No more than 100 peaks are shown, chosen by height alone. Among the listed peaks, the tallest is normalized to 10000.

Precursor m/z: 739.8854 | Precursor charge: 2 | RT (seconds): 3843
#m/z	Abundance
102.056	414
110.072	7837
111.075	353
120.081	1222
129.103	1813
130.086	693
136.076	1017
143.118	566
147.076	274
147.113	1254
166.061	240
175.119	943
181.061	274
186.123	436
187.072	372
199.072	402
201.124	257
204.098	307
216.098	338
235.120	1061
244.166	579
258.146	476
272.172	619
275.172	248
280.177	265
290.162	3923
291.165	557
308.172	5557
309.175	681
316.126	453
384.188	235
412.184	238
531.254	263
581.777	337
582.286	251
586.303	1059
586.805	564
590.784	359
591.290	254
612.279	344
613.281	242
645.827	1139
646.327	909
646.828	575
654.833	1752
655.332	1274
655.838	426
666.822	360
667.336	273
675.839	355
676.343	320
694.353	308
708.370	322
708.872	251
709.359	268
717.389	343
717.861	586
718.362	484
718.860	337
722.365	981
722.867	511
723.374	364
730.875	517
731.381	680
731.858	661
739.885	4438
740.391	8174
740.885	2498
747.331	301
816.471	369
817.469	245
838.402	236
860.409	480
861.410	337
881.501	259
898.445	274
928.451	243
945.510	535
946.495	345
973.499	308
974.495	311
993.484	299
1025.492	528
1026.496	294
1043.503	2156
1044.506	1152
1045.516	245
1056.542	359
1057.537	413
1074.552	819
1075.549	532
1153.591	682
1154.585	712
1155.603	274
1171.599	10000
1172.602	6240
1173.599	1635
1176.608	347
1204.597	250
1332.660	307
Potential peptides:
1) GIHPTIISESFQK plus a sodium ion in place of a proton (+21.982 Da), site not determined 0.90
Protein match: T-complex protein 1 subunit delta (CCT4, P50991); Protein positions: 127-139; Organism: Homo sapiens
Ion assignments:
ion	m/z
y1	147.11
y2	275.17
y6	747.33
y7	860.41
y8	973.50
y9	1074.55
y10	1171.60
y10^2	586.30
y11^2	654.83
b3	308.17
b10	1057.54
b11	1204.60
b12	1332.66
y1-H2O	129.10
y1-NH3	130.09
y2-NH3	258.15
y9-H2O	1056.54
y10-H2O	1153.59
y11-H2O^2	645.83
b3-H2O	290.16
a2	143.12
a3	280.18
a11	1176.61
parent-H2O^2	730.88
parent^2	739.89
internal IS	201.12
internal HP	235.12
immonium H	110.07
immonium F	120.08
immonium H+i	111.08
b3-H2O+i	291.17
b3+i	309.18
y10^2+i	586.81
y11-H2O^2+i	646.33
y11-H2O^2+2i	646.83
y11^2+i	655.33
y11^2+2i	655.84
parent-H2O^2+i	731.38
y7+i	861.41
y8+i	974.50
y9+i	1075.55
y10-H2O+i	1154.59
y10+i	1172.60
y10+2i	1173.60

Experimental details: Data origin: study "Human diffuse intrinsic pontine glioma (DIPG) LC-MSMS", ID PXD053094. Source species: Homo sapiens. Sample details: material: anti-Flag immunoprecipitate from whole-cell lysate; extract: Flag affinity pull-down, SDS-PAGE gel bands. Protein digestion was performed with trypsin. Spectra were recorded on Q Exactive HF using HCD fragmentation.